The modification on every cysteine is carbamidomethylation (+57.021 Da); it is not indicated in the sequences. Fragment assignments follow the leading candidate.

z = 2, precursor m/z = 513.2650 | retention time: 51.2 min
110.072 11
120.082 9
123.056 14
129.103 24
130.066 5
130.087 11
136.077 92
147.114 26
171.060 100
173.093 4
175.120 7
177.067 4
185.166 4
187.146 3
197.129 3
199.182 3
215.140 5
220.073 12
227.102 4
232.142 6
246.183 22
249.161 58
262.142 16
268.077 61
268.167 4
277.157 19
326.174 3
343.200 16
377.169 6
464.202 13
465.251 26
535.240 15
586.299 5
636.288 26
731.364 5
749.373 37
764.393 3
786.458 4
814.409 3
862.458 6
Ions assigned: 147.114 y1, 262.142 y2, 377.169 y3, 464.202 y4, 535.240 y5, 636.288 y6, 749.373 y7, 862.458 y8, 277.157 b2, 764.393 b7, 129.103 y1-H2O, 130.087 y1-NH3, 731.364 y7-H2O, 249.161 a2, 173.093 TA internal, 187.146 LT-CO internal, 197.129 LT-H2O internal, 215.140 LT internal, 136.077 imm(Y)
Candidate: YLLTASDDK [0.99]
Elemental formula: C45H72N10O17 | Calculated monoisotopic mass: 1024.5077 Da | Precursor mass error: +7.6 ppm | Intensity explained: 53% | Backbone bonds with an ion: 8 of 8 | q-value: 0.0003 | Observed mass: 1024.515 Da | Order taken from the database: none

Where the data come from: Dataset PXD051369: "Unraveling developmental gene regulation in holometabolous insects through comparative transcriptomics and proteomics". The biological source of the sample is Bombyx mori. The sample: material: whole animal; time: egg, freshly laid (white); stage: egg. The peptides result from digestion with trypsin. Mass spectrometer: Orbitrap Exploris 480. Fragmentation method: HCD.